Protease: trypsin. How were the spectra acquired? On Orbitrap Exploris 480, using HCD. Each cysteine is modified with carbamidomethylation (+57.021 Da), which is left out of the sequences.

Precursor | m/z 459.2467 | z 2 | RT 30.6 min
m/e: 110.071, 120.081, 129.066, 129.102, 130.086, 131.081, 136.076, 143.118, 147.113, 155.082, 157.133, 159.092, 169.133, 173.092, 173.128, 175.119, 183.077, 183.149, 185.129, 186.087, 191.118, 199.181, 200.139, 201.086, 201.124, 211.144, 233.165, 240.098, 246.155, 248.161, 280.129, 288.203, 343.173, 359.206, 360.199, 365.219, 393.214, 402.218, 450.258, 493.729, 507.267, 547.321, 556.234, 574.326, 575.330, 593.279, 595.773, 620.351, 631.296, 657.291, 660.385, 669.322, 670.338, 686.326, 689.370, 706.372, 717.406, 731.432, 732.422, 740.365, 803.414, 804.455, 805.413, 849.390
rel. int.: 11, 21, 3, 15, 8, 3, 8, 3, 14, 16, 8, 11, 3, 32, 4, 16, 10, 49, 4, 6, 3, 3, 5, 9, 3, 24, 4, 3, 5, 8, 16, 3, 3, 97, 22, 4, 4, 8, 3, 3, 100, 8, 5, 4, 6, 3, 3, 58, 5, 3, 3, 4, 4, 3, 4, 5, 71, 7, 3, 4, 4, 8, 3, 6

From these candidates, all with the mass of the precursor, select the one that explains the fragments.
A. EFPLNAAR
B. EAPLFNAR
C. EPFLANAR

B, which is EAPLFNAR. b and y ions with a match: 2 for A, 8 for B and 3 for C.

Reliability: high
Ions assigned:
mz,ion
120.08,immonium F
173.09,a2
175.12,y1
183.08,b2-H2O
183.15,internal-PL-CO
186.09,internal-NA
201.09,b2
211.14,internal-PL
246.16,y2
280.13,b3-H2O
343.17,y3-NH3
359.21,y6++
360.20,y3
393.21,b4-H2O
507.27,y4
620.35,y5
717.41,y6